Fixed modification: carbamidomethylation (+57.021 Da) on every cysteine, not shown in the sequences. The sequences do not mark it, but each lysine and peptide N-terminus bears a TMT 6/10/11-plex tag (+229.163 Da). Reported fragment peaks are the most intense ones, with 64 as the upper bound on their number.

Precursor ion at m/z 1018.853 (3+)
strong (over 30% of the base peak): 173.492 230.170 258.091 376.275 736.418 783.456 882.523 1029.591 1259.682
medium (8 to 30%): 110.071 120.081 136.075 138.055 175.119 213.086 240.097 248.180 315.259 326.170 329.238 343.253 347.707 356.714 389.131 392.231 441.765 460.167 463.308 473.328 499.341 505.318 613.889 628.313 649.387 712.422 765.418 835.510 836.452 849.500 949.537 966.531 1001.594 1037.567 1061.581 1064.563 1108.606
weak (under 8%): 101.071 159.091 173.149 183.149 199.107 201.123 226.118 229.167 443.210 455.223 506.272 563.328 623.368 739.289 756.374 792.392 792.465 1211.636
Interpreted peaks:
120.081 immonium F
136.075 immonium Y
159.091 immonium W
199.107 int(PT)
201.123 int(IS)
213.086 int(PD)
226.118 int(PAG)
230.170 whole tag
258.091 int(PC)
326.170 int(PDI)
329.238 b1
376.275 y1
389.131 int(PCM)
455.223 int(PAGSAA)
460.167 int(PCMA)
463.308 y2
623.368 b5-H2O
649.387 y3
712.422 b6
736.418 y4
783.456 b7
849.500 y5
882.523 b8
1001.594 a9
1029.591 b9
1061.581 y7
1259.682 y9
Best hit: VPAGSAAVFPCMASGYPTPDISWSK - 99%
Modifications: only the fixed ones
Measured neutral mass: 3053.537 Da

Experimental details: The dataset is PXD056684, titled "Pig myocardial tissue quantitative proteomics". Sample origin: Sus scrofa domesticus. enzyme=trypsin. Fragmentation was carried out by HCD, with Orbitrap Fusion as the instrument.